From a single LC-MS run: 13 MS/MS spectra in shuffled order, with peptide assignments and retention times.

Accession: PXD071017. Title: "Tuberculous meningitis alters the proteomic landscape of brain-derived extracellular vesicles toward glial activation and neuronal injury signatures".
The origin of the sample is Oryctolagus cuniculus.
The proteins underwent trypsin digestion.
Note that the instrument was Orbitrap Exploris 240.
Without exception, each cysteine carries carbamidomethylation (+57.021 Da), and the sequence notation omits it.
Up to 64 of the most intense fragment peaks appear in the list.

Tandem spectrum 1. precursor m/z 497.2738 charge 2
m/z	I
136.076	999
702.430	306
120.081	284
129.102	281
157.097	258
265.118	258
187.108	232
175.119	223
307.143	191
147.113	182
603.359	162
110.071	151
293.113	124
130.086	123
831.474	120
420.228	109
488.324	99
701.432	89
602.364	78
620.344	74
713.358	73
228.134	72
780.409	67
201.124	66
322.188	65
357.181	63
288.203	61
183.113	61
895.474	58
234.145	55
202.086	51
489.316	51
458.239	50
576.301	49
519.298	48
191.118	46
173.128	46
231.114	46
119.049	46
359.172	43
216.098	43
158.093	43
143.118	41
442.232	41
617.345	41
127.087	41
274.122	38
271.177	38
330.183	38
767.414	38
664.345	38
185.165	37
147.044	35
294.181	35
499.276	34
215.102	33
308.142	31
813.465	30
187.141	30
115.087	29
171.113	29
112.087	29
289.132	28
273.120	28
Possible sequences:
1) YEVNSLIR, probability 0.99
Identified fragments: immonium R-NH3 at 112.087, immonium Y at 136.076, y1-NH3+ at 158.093, y1+ at 175.119, a2+ at 265.118, y2-NH3+ at 271.177, y2+ at 288.203, b2+ at 293.113, y4+ at 488.324, y5+ at 602.364, y6+ at 701.432
Apparently also in the isolation window: VGAFTVICK/2 at m/z 497.77, with y1+ at 147.113, b2+ at 157.097, b3+ at 228.134, y2+ at 307.143, y3+ at 420.228, y4+ at 519.298, y5+ at 620.344, y6+ at 767.414, y8+ at 895.474
Eluted at 42.3 min

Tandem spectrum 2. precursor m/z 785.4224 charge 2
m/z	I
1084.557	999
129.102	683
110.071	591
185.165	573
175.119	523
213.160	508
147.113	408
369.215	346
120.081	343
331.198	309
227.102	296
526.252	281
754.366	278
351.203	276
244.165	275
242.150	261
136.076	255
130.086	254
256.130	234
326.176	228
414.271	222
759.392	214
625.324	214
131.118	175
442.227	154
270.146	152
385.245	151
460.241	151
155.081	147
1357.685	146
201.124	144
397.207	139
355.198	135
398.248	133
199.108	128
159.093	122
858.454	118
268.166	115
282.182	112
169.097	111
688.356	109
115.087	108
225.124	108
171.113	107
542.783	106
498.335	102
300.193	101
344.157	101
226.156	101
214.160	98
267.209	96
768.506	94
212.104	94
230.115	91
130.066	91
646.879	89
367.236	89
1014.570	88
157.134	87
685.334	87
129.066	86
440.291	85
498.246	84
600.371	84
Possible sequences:
1) VLSSVPEVAEVEPSK, probability 0.95
2) VLSSVPEVAEVESPK, probability 0.05
Two adjacent residues could be the other way round.
Identified fragments (first sequence): y1-H2O+ at 129.102, y1-NH3+ at 130.086, y1+ at 147.113, a2+ at 185.165, b2+ at 213.160, b3-H2O+ at 282.182, b3+ at 300.193, y3+ at 331.198, b4-H2O+ at 369.215, internal-PEVA at 397.207, y4-H2O+ at 442.227, y4+ at 460.241, internal-PEVAE at 526.252, y10++ at 542.783, internal-PEVAEV at 625.324, y6+ at 688.356, y7+ at 759.392, y8+ at 858.454, y10+ at 1084.557, y13+ at 1357.685
Eluted at 46.1 min

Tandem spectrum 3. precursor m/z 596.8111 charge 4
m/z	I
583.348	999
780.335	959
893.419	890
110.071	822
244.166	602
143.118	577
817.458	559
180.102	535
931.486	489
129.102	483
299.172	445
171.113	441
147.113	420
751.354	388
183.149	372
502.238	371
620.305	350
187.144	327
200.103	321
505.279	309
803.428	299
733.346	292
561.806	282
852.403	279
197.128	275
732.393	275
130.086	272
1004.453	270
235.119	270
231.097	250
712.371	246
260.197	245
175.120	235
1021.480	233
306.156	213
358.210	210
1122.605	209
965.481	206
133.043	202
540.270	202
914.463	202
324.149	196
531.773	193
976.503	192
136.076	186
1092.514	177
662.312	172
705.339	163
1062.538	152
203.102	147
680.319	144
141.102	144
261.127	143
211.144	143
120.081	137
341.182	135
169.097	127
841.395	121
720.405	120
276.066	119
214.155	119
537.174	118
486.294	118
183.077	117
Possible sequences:
1) APHWTSAPLTEAPAHPHPPELK, probability 0.99
Identified fragments: immonium H at 110.071, y1-H2O+ at 129.102, y1-NH3+ at 130.086, a2+ at 141.102, y1+ at 147.113, b2+ at 169.097, y2+ at 260.197, b3+ at 306.156, y4+ at 486.294, b10++ at 531.773, internal-PAHPH at 540.270, y10++ at 561.806, y5+ at 583.348, b6+ at 680.319, y13++ at 712.371, y6+ at 720.405, b7-H2O+ at 733.346, b7+ at 751.354, y7+ at 817.458, b10+ at 1062.538, y10+ at 1122.605
Apparently also in the isolation window: VAQLCDFNPK/2 at m/z 596.29, with b2+ at 171.113, y2+ at 244.166, b3+ at 299.172, y3+ at 358.210, y4+ at 505.279, y5+ at 620.305, y6+ at 780.335, y7+ at 893.419, y8+ at 1021.480, y9+ at 1092.514
Eluted at 40.4 min

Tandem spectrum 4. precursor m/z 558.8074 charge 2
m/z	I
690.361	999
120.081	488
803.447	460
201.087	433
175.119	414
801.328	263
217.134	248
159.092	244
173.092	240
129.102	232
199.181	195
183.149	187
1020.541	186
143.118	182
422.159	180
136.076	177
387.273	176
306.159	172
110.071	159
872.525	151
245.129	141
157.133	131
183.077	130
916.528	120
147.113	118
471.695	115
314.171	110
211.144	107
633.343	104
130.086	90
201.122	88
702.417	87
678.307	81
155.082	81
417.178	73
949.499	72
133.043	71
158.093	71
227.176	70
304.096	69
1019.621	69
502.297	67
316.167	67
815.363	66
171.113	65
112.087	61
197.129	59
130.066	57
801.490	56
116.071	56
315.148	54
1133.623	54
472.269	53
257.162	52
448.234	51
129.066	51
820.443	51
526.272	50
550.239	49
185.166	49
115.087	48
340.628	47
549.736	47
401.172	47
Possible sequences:
1) EALLGMDLVR, probability 0.99
Identified fragments: immonium R-NH3 at 112.087, y1-NH3+ at 158.093, a2+ at 173.092, y1+ at 175.119, b2-H2O+ at 183.077, b2+ at 201.087, y2-NH3+ at 257.162, internal-GMD at 304.096, b3+ at 314.171, y3+ at 387.273, internal-LGMD at 417.178, y4+ at 502.297, y5+ at 633.343, y6+ at 690.361, y7+ at 803.447, y8+ at 916.528
Eluted at 59.4 min

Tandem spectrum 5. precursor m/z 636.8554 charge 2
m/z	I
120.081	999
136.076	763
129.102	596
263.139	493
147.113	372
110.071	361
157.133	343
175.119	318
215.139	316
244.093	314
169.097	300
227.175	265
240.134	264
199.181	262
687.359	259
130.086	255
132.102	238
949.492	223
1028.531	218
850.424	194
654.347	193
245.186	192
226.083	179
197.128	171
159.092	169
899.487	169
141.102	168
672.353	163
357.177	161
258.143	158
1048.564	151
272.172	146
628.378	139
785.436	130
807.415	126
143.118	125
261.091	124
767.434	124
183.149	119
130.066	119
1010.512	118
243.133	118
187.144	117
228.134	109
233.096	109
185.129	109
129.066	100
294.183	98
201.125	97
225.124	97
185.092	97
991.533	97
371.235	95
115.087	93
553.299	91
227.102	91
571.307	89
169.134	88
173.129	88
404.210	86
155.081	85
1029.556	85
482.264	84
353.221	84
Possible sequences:
1) EKLEATINELL, probability 0.99
Identified fragments: y1+ at 132.102, y2-H2O+ at 227.175, b2-H2O+ at 240.134, y2+ at 245.186, b2+ at 258.143, b3-H2O+ at 353.221, b3+ at 371.235, b4-H2O+ at 482.264, b5-H2O+ at 553.299, b5+ at 571.307, b6-H2O+ at 654.347, b6+ at 672.353, b7-H2O+ at 767.434, b7+ at 785.436, b8+ at 899.487, b9-H2O+ at 1010.512, b9+ at 1028.531
Eluted at 62.9 min

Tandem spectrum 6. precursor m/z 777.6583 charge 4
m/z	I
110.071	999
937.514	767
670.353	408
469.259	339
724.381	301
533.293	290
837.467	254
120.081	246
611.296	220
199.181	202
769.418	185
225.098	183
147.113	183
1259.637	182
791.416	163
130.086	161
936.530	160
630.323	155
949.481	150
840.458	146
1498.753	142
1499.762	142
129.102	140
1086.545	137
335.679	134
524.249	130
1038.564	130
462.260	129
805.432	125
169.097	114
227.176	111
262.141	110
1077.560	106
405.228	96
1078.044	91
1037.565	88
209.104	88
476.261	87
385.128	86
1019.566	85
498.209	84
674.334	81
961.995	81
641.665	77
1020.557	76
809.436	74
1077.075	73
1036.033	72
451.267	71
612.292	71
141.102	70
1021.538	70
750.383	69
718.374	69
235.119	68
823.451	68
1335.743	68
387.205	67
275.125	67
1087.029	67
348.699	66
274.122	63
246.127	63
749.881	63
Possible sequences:
1) LLSHCLLVTLANHHPSEFTPAVHASLDK, probability 0.99
Identified fragments: immonium H at 110.071, immonium F at 120.081, y1-H2O+ at 129.102, y1-NH3+ at 130.086, internal-PA-CO at 141.102, y1+ at 147.113, internal-PA at 169.097, a2+ at 199.181, internal-HA at 209.104, internal-SH at 225.098, b2+ at 227.176, internal-HP at 235.119, internal-CL-CO at 246.127, y2+ at 262.141, internal-CL at 274.122, internal-HH at 275.125, y6++ at 335.679, internal-SHC at 385.128, internal-CLL at 387.205, internal-PAVH at 405.228, b4+ at 451.267, y4+ at 462.260, y9++ at 469.259, internal-PAVHA at 476.261, internal-LSHC at 498.209, y5+ at 533.293, b5+ at 611.296, b17+++ at 641.665, y6+ at 670.353, b6+ at 724.381, y14++ at 749.881, y14++ isotope at 750.383, y7+ at 769.418, b14++ at 805.432, b7+ at 837.467, y8+ at 840.458, b8+ at 936.530, y9+ at 937.514, b17++ at 961.995, b9-H2O+ at 1019.566, y10-H2O+ at 1020.557, y10-NH3+ at 1021.538, y19++ at 1036.033, y10+ at 1038.564, y20-NH3++ at 1078.044, y20++ at 1086.545, b12+ at 1335.743, y14+ at 1498.753, y14+ isotope at 1499.762
Eluted at 52.5 min

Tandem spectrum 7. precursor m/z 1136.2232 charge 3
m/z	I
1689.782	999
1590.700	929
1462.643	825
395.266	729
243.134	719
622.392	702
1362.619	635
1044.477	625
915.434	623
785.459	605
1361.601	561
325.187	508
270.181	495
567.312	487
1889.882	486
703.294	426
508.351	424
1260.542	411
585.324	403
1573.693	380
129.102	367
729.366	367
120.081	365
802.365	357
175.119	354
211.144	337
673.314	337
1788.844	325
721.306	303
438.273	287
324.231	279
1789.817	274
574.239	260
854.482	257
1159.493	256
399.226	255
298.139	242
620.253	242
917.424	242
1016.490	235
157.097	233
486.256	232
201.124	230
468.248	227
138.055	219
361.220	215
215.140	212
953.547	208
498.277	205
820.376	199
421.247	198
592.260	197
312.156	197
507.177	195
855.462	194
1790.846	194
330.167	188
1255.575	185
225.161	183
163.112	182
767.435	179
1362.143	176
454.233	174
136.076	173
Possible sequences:
1) GVIESVVTIEDDFITVVQTTTDEGESGSHSVR, probability 0.99
Identified fragments: immonium F at 120.081, a2+ at 129.102, b2+ at 157.097, y1+ at 175.119, internal-VT at 201.124, internal-TI at 215.140, internal-IE at 243.134, b3+ at 270.181, internal-IES-H2O at 312.156, internal-IES at 330.167, y3+ at 361.220, b4+ at 399.226, b5-H2O+ at 468.248, b5+ at 486.256, y4+ at 498.277, internal-EDDF at 507.177, b6-H2O+ at 567.312, b6+ at 585.324, y7+ at 729.366, b8-H2O+ at 767.435, y9+ at 915.434, y10+ at 1044.477, y11+ at 1159.493, y12+ at 1260.542, y13+ at 1361.601, y25++ at 1362.143, y14+ at 1462.643, y15-NH3+ at 1573.693, y15+ at 1590.700, y16+ at 1689.782, y17+ at 1788.844, y18+ at 1889.882
Eluted at 77.2 min

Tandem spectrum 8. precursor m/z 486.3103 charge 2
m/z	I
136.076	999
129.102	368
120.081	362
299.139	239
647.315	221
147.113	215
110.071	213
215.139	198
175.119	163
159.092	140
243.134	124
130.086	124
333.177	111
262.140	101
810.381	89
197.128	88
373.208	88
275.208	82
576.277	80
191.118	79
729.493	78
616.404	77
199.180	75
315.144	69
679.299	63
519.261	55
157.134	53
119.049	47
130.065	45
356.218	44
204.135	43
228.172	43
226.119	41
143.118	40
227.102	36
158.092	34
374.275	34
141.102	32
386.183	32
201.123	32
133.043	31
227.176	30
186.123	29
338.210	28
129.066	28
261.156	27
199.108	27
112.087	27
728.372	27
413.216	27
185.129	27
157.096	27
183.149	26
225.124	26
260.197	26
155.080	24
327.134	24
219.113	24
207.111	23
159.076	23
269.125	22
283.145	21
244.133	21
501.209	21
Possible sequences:
1) ELLEIVKK, probability 0.99
Identified fragments: y1-H2O+ at 129.102, y1-NH3+ at 130.086, y1+ at 147.113, a2+ at 215.139, b2-H2O+ at 225.124, b2+ at 243.134, y2+ at 275.208, b3-H2O+ at 338.210, b3+ at 356.218, y3+ at 374.275, y5+ at 616.404, y6+ at 729.493
Apparently also in the isolation window: YYAGWADK/2 at m/z 487.22, with y2+ at 262.140, b2+ at 327.134, y3+ at 333.177, y5+ at 576.277, y6+ at 647.315, y7+ at 810.381
Eluted at 36.3 min

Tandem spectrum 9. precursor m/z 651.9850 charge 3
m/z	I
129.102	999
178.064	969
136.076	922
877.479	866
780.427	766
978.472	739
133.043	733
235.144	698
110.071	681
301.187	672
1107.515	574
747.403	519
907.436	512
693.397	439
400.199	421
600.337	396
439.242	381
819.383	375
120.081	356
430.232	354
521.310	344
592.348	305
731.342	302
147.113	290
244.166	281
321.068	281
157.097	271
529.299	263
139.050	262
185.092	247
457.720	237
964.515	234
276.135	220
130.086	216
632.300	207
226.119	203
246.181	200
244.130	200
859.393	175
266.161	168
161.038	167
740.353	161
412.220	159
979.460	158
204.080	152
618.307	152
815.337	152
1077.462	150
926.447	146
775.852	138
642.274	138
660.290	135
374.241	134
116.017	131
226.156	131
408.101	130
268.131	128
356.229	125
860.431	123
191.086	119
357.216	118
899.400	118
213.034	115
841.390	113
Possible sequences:
1) YVHKDESMSPSTAFQVK, probability 0.99
Identified fragments: immonium H at 110.071, immonium F at 120.081, y1-H2O+ at 129.102, y1-NH3+ at 130.086, immonium Y at 136.076, y1+ at 147.113, a2+ at 235.144, y2+ at 246.181, y3-H2O+ at 356.229, y3-NH3+ at 357.216, y3+ at 374.241, b3+ at 400.199, y8-H2O++ at 430.232, y8++ at 439.242, y4+ at 521.310, y5+ at 592.348, y6+ at 693.397, y7+ at 780.427, b7-H2O+ at 841.390, b7+ at 859.393, y8+ at 877.479, y9+ at 964.515, b9+ at 1077.462
Eluted at 34.1 min

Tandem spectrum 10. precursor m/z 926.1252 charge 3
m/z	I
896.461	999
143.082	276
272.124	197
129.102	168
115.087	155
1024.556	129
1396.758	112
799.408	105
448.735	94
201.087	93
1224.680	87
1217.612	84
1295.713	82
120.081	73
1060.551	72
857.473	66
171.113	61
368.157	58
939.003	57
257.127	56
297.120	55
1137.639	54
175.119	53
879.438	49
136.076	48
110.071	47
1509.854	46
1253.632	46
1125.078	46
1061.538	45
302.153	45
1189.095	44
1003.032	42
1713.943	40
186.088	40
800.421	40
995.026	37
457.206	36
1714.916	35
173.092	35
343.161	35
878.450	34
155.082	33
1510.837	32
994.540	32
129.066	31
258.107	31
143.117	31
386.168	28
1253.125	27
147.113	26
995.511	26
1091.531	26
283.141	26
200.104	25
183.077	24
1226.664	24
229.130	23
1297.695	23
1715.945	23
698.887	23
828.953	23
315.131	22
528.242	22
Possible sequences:
1) AAEAGGAEDQYGFLTASLKPPGAQSPSR, probability 0.99
Identified fragments: a2+ at 115.087, immonium F at 120.081, internal-AG at 129.066, immonium Y at 136.076, b2+ at 143.082, internal-PG at 155.082, internal-TA at 173.092, y1+ at 175.119, internal-AE-H2O at 183.077, internal-AGG at 186.088, internal-AQ at 200.104, internal-AE at 201.087, internal-GAQ at 257.127, b3+ at 272.124, internal-EAGG at 315.131, b4+ at 343.161, y9++ at 448.735, b6+ at 457.206, b7+ at 528.242, y14++ at 698.887, y8+ at 799.408, y16++ at 828.953, y17++ at 857.473, y9-H2O+ at 878.450, y9-NH3+ at 879.438, y9+ at 896.461, y18++ at 939.003, y19++ at 1003.032, y10+ at 1024.556, y20++ at 1060.551, y21++ at 1125.078, y11+ at 1137.639, y23++ at 1189.095, y24++ at 1217.612, y12+ at 1224.680, y25++ at 1253.125, y25++ isotope at 1253.632, y13+ at 1295.713, y14+ at 1396.758, y15+ at 1509.854, y17+ at 1713.943
Eluted at 55.1 min

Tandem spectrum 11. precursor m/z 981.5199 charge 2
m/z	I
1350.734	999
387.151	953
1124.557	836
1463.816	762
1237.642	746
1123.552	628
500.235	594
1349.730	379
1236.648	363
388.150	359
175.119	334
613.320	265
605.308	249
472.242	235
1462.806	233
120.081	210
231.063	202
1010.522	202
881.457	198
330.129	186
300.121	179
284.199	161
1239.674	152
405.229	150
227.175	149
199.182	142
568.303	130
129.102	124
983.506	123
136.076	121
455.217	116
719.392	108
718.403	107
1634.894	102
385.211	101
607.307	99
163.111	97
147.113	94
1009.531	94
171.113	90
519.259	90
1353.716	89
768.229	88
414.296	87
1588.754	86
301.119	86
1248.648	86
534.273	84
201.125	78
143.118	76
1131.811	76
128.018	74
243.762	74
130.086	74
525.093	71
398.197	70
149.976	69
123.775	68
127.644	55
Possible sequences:
1) DDVGIILINQYIAEMVR, probability 0.99
Identified fragments: immonium Y at 136.076, y1+ at 175.119, b2+ at 231.063, internal-GII at 284.199, b3+ at 330.129, internal-DVGI at 385.211, b4+ at 387.151, y3+ at 405.229, a5+ at 472.242, b5+ at 500.235, internal-INQY at 519.259, y4+ at 534.273, y5+ at 605.308, b6+ at 613.320, y6+ at 718.403, y7+ at 881.457, y8+ at 1009.531, y9+ at 1123.552, y9+ isotope at 1124.557, y10+ at 1236.648, y11+ at 1349.730, y12+ at 1462.806
Eluted at 77.5 min

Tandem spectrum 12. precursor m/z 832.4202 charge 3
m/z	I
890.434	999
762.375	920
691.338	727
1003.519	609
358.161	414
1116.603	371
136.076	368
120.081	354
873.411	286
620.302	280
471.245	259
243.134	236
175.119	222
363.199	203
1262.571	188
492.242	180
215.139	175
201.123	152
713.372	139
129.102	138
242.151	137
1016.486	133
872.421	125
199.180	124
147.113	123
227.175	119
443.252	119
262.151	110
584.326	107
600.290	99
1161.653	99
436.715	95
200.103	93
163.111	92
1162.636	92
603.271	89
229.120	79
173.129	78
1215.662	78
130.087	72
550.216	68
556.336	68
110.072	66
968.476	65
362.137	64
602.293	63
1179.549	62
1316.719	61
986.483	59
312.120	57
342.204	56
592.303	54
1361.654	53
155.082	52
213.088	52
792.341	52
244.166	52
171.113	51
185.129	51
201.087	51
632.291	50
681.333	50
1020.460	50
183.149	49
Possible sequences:
1) LEDLLESTDYTVLLQAAQETSR, probability 0.99
Identified fragments: immonium Y at 136.076, internal-TV-CO at 173.129, y1+ at 175.119, internal-LL-CO at 199.180, internal-QA at 200.103, internal-TV at 201.123, a2+ at 215.139, internal-LL at 227.175, internal-DL at 229.120, internal-LQ at 242.151, b2+ at 243.134, y2+ at 262.151, internal-DLL at 342.204, b3+ at 358.161, y3+ at 363.199, y8-H2O++ at 436.715, a4+ at 443.252, b4+ at 471.245, y4+ at 492.242, a5+ at 556.336, b5+ at 584.326, y5-H2O+ at 602.293, y5-NH3+ at 603.271, y5+ at 620.302, y6+ at 691.338, b6+ at 713.372, y7+ at 762.375, y8-H2O+ at 872.421, y8-NH3+ at 873.411, y8+ at 890.434, y9-NH3+ at 986.483, y9+ at 1003.519, b9+ at 1016.486, y10+ at 1116.603, b10+ at 1179.549, y11+ at 1215.662, b11-H2O+ at 1262.571, y12+ at 1316.719, b12-H2O+ at 1361.654
Eluted at 71.0 min

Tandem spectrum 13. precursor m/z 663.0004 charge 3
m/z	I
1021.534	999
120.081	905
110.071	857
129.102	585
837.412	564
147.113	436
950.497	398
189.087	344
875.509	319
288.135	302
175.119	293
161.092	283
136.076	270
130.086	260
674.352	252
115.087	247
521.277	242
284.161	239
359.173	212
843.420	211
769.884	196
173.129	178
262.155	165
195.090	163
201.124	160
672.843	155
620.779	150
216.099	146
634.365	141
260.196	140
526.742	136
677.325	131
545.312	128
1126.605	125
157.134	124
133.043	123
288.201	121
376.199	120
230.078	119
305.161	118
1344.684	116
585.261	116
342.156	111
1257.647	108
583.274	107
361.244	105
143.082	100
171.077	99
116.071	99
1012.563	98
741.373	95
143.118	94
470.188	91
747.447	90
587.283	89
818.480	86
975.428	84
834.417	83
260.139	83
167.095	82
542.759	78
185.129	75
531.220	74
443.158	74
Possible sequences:
1) TSIFGHSMGGHGALICTLK, probability 0.99
Identified fragments: immonium H at 110.071, immonium F at 120.081, y1-H2O+ at 129.102, y1-NH3+ at 130.086, immonium C(cam) at 133.043, y1+ at 147.113, internal-AL-CO at 157.134, a2+ at 161.092, internal-GH-CO at 167.095, b2-H2O+ at 171.077, internal-SI-CO at 173.129, internal-AL at 185.129, b2+ at 189.087, internal-GH at 195.090, internal-SI at 201.124, y2+ at 260.196, b3-H2O+ at 284.161, internal-FGH at 342.156, y3+ at 361.244, y4+ at 521.277, b12++ at 585.261, b13++ at 620.779, y5+ at 634.365, y13++ at 672.843, b14++ at 677.325, y14++ at 741.373, y6+ at 747.447, y15++ at 769.884, y7+ at 818.480, y16-H2O++ at 834.417, y16++ at 843.420, y8+ at 875.509, b10+ at 975.428, y9+ at 1012.563, y11+ at 1126.605, y12+ at 1257.647, y13+ at 1344.684
Eluted at 47.1 min